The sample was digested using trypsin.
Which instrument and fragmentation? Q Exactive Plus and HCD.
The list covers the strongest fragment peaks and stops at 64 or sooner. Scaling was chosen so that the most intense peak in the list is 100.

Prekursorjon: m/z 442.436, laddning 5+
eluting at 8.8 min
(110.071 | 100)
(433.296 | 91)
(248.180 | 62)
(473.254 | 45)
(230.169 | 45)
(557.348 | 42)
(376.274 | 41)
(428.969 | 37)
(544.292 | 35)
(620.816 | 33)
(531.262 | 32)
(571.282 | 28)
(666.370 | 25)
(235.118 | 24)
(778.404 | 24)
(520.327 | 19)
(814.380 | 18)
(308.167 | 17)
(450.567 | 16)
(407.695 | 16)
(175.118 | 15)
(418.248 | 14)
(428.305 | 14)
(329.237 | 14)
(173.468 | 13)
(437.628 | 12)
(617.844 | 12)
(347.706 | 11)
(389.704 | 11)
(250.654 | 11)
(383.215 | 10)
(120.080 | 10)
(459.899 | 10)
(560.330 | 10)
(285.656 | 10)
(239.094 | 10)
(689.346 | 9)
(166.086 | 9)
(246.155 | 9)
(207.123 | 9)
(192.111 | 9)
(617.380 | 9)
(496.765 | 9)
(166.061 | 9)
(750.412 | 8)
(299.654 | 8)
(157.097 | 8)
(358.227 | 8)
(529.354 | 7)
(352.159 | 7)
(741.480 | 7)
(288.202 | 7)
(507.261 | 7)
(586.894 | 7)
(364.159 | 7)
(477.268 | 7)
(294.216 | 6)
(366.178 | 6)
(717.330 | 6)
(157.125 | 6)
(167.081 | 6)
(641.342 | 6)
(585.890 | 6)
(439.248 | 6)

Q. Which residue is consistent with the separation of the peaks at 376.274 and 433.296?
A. Spacing 57.022 -> glycine (G), residue mass 57.021.

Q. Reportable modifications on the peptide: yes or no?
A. Yes. What should be reported: a TMT 6/10/11-plex tag on the N-terminus and a TMT 6/10/11-plex tag on K16.

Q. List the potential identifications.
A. [TMT6plex]-QDAPHPHEVHVDPSGK[TMT6plex]
ID confidence: very high

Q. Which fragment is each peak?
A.
110.071: imm(H)
433.296: y2
473.254: b2
230.169: intact tag
376.274: y1
544.292: b3
620.816: b9(2+)
531.262: b12(3+)
571.282: b8(2+)
235.118: int PH
778.404: b5
520.327: y3
389.704: b5(2+)
459.899: b10(3+)
689.346: b10(2+)
207.123: int PH-28
617.380: y4
750.412: a5
358.227: b1
352.159: int HVD
364.159: int PHE
366.178: int HEV
641.342: b4

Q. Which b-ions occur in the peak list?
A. b1, b2, b3, b4, b5, b8, b9, b10 and b12.